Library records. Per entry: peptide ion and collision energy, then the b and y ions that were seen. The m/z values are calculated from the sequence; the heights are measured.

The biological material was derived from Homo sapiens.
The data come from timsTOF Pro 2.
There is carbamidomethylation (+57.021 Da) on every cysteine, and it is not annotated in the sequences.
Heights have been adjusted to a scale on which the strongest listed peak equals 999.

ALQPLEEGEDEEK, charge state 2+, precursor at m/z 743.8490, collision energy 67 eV
276.155 546 y2
313.187 289 b3
405.198 322 y3
520.225 693 y4
523.324 300 b5
649.268 169 y5
652.366 240 b6
706.289 710 y6
835.332 666 y7
964.374 999 y8
1077.458 497 y9
1174.511 650 y10
1302.570 49 y11

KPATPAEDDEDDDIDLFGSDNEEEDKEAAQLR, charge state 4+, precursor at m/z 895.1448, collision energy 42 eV
175.119 925 y1
297.192 331 b3
398.240 729 b4
416.262 386 y3
487.299 551 y4
495.293 429 b5
530.275 349 y9++
558.336 999 y5
566.330 460 b6
585.251 325 b11++
687.378 631 y6
695.372 472 b7
716.339 515 y12++
773.853 766 y13++
810.399 349 b8
815.473 791 y7
817.369 380 y14++
845.879 319 y15++
925.426 631 b9
930.500 349 y8
944.410 221 b17++
1054.469 306 b10
1059.543 588 y9
1169.496 141 b11
1188.585 331 y10
1284.523 325 b12
1317.628 270 y11
1399.550 478 b13
1431.671 233 y12
1546.698 570 y13
1627.661 245 b15
1633.730 141 y14
1645.684 61 b30++
1690.751 80 y15

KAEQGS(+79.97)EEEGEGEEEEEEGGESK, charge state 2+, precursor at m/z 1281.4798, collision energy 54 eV
329.182 83 b3
363.187 174 y3
420.209 409 y4
457.241 356 b4
477.230 999 y5
514.262 363 b5
606.273 620 y6
735.316 439 y7
864.358 272 y8
939.346 182 b8
993.401 68 y9
1122.443 394 y10
1251.486 76 y11
1308.507 401 y12
1311.474 197 b12
1437.550 325 y13
1440.516 151 b13
1494.571 379 y14
1569.559 166 b14
1623.614 409 y15
1881.699 235 y17
1956.687 159 b17

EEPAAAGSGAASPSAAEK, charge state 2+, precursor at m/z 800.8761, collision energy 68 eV
259.092 636 b2
276.155 464 y2
347.193 646 y3
356.145 686 b3
418.230 999 y4
498.219 91 b5
569.257 596 b6
689.346 525 y7
999.438 494 b12
1245.607 353 y15
1254.560 363 b15
1325.597 313 b16
1454.639 666 b17

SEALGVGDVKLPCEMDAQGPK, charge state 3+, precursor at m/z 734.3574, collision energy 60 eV
217.082 778 b2
244.166 238 y2
288.119 238 b3
301.187 250 y3
429.246 218 y4
458.225 146 b5
500.283 270 y5
557.293 182 b6
566.742 182 y10++
615.310 172 y6
623.284 290 y11++
687.331 339 y12++
736.865 273 y13++
746.350 400 y7
822.890 192 y15++
851.395 85 b16++
872.424 192 y16++
875.393 153 y8
900.935 322 y17++
957.477 182 y18++
992.995 29 y19++
1035.423 273 y9
1069.589 153 b11
1132.476 999 y10
1245.560 286 y11
1373.655 143 y12

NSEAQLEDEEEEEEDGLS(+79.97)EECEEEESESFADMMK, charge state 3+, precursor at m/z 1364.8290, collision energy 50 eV
147.113 999 y1
202.082 461 b2
278.153 292 y2
331.125 457 b3
402.162 313 b4
409.194 520 y3
524.221 504 y4
530.221 313 b5
595.258 754 y5
643.305 356 b6
652.263 85 y11++
742.326 512 y6
772.347 224 b7
781.305 165 y13++
829.358 584 y7
861.321 89 y14++
887.374 229 b8
958.401 432 y8
1016.417 275 b9
1045.433 453 y9
1130.404 106 y18++
1145.459 275 b10
1174.475 271 y10
1274.502 127 b11
1303.518 42 y11
1403.544 119 b12
1409.993 157 y23++
1432.561 334 y12
1532.587 199 b13
1561.603 292 y13
1661.630 97 b14
1721.634 106 y14
1725.591 80 y28++
1833.678 258 b16
1850.677 220 y15
1979.719 89 y16

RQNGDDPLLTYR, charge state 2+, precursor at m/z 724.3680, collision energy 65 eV
175.119 126 y1
285.167 643 b2
456.231 528 b4
552.314 494 y4
571.258 850 b5
665.398 448 y5
686.285 953 b6
762.451 999 y6
783.338 379 b7
877.478 700 y7
896.422 333 b8
1273.617 310 b11
1291.628 310 y11

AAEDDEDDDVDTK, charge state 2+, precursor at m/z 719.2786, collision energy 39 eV
143.081 999 b2
147.113 75 y1
248.160 18 y2
272.124 13 b3
363.187 40 y3
387.151 11 b4
462.256 13 y4
577.283 19 y5
692.310 5 y6
807.337 4 y7
936.379 11 y8
1051.406 2 y9
1166.433 12 y10

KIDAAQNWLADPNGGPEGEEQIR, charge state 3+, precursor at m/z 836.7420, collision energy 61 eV
175.119 129 y1
288.203 129 y2
357.213 190 b3
371.198 101 b7++
416.262 354 y3
428.250 93 b4
464.238 204 b8++
479.235 196 y8++
499.287 178 b5
507.746 281 y9++
520.780 85 b9++
536.257 182 y10++
545.304 477 y4
556.298 194 b10++
593.278 281 y11++
613.812 111 b11++
627.346 251 b6
641.805 920 y12++
674.347 204 y5
699.318 119 y13++
731.368 999 y6
741.389 409 b7
747.870 103 b14++
776.381 99 b15++
791.379 75 y15++
860.411 376 y7
884.418 65 y16++
927.468 261 b8
941.440 131 y17++
957.464 431 y8
1014.485 210 y9
1040.552 129 b9
1071.506 332 y10
1076.506 24 y20++
1111.011 107 b21++
1111.589 249 b10
1167.553 53 b22++
1185.549 184 y11
1226.616 419 b11
1282.602 249 y12
1397.629 170 y13
1437.712 93 b13
1468.666 42 y14
1494.734 77 b14
1551.755 93 b15
1581.750 117 y15
1777.850 73 b17
1881.873 75 y17

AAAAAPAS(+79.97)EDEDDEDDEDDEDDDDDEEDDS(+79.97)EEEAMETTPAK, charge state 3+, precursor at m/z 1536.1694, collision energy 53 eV
143.081 560 b2
147.113 999 y1
214.119 949 b3
218.150 278 y2
285.156 143 b4
315.203 624 y3
356.193 390 b5
416.250 416 y4
453.246 186 b6
517.298 246 y5
524.283 120 b7
646.341 436 y6
691.281 52 b8
777.381 493 y7
820.324 42 b9
848.418 368 y8
881.324 135 y15++
935.351 77 b10
945.845 84 y16++
977.461 126 y9
1060.872 49 y18++
1064.393 108 b11
1106.503 175 y10
1118.386 32 y19++
1179.420 50 b12
1235.546 131 y11
1294.447 77 b13
1297.934 143 y22++
1402.544 131 y12
1423.490 80 b14
1517.571 148 y13
1534.996 27 y26++
1538.517 95 b15
1592.509 66 y27++
1632.598 138 y14
1653.544 61 b16
1657.031 54 y28++
1761.641 27 y15
1782.586 77 b17
1836.579 45 y31++
1890.683 57 y16
1894.092 28 y32++
1897.613 106 b18

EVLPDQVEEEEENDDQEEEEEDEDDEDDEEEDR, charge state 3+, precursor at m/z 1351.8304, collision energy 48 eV
175.119 720 y1
342.202 450 b3
419.188 410 y3
454.167 303 y7++
548.231 311 y4
554.282 442 b5
633.716 999 y10++
677.274 516 y5
682.341 344 b6
781.409 237 b7
792.301 229 y6
907.328 336 y7
910.452 401 b8
1036.370 459 y8
1142.386 549 y18++
1151.397 344 y9
1168.537 336 b10
1266.424 164 y10
1314.435 123 y21++
1395.467 426 y11
1426.622 254 b12
1507.999 311 y24++
1510.494 254 y12
1639.536 328 y13
1768.579 631 y14
1897.621 246 y15

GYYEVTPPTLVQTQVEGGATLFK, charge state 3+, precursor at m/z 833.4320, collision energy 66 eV
221.092 245 b2
294.181 697 y2
384.155 999 b3
407.265 447 y3
508.313 386 y4
513.198 491 b4
575.809 390 y11++
579.350 254 y5
612.266 206 b5
636.372 592 y6
693.393 513 y7
713.314 210 b6
796.438 175 y15++
810.367 307 b7
822.436 521 y8
844.965 272 y16++
893.491 885 y17++
907.420 149 b8
921.504 315 y9
944.015 289 y18++
1008.467 158 b9
1049.563 320 y10
1121.551 193 b10
1150.610 197 y11
1220.620 228 b11
1278.669 162 y12
1348.678 83 b12
1377.737 39 y13
1449.726 101 b13
1490.821 241 y14
1577.785 193 b14
1591.869 311 y15
1688.922 105 y16
1785.974 127 y17